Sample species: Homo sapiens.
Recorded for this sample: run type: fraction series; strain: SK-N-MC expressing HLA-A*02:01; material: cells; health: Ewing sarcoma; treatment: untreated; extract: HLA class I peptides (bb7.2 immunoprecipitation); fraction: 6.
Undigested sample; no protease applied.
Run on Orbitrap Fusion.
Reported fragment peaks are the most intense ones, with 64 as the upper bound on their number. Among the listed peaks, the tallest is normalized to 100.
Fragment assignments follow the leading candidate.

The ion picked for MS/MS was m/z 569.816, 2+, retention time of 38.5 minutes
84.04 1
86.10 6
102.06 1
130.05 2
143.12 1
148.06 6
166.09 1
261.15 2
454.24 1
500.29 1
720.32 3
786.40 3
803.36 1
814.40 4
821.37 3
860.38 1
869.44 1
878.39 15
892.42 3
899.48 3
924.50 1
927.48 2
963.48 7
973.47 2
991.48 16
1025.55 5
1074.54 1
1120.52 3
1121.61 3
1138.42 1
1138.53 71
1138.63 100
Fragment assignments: nothing assigned
Candidates: unassigned